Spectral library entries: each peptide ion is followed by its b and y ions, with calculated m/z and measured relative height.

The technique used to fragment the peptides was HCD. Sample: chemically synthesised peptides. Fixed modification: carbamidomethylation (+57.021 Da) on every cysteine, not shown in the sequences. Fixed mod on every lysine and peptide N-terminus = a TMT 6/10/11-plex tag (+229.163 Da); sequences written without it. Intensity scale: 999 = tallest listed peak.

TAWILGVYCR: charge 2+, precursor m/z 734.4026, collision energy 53
175.119	430	y1
331.218	779	b1
335.150	100	y2
402.255	999	b2
498.213	40	y3
588.334	719	b3
597.281	10	y4
654.303	50	y5
701.418	230	b4
767.387	30	y6
814.502	70	b5
871.524	50	b6
880.471	20	y7

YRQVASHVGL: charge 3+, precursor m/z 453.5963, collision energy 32
132.102	50	y1
189.123	110	y2
275.171	20	b2^2
288.192	30	y3
424.253	50	b5^2
467.769	350	b6^2
536.298	999	b7^2
585.833	40	b8^2
614.343	40	b9^2
934.531	80	b6

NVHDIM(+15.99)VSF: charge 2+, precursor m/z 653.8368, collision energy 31
166.086	20	y1
253.118	40	y2
344.213	10	b1
348.187	290	b4^2
404.729	300	b5^2
443.282	50	b2
478.247	999	b6^2
499.222	10	y4
527.781	130	b7^2
571.297	60	b8^2
580.340	70	b3
695.367	190	b4
808.451	130	b5
955.487	50	b6

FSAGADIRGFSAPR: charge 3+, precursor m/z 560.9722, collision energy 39
175.119	90	y1
272.172	30	y2
343.209	10	y3
377.239	50	b1
395.720	20	y7^2
430.241	40	y4
452.262	999	y8^2
464.271	40	b2
524.293	10	b8^2
535.308	30	b3
577.309	10	y5
592.329	50	b4
626.338	10	b10^2
634.331	130	y6
652.839	30	y13^2
663.366	50	b5
669.854	30	b11^2
705.372	40	b12^2
753.899	20	b13^2
778.393	350	b6

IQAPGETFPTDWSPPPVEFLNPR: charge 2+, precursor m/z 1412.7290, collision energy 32
175.119	30	y1
272.172	230	y2
343.254	420	b1
386.215	90	y3
471.313	779	b2
499.299	40	y4
542.350	999	b3
639.403	30	b4
646.367	190	y5
696.424	40	b5
775.410	60	y6
825.467	210	b6
926.514	180	b7
971.531	60	y8
1068.584	130	y9
1073.583	260	b8
1142.058	40	y20^2
1165.636	579	y10
1252.668	140	y11
1271.683	20	b10
1386.710	240	b11
1438.748	290	y12
1553.775	20	y13
1572.790	30	b12
1659.822	80	b13
1751.875	60	y15

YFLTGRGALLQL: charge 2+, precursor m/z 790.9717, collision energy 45
132.102	130	y1
260.160	130	y2
373.245	20	y3
393.234	999	b1
484.282	70	b6^2
512.792	50	b7^2
540.302	699	b2
548.311	60	b8^2
604.853	50	b9^2
653.386	440	b3
661.395	10	b10^2
754.434	200	b4
770.488	20	y7
811.455	100	b5
827.510	40	y8
928.557	70	y9
1024.578	40	b7
1041.641	20	y10
1095.615	10	b8
1188.710	50	y11
1208.699	10	b9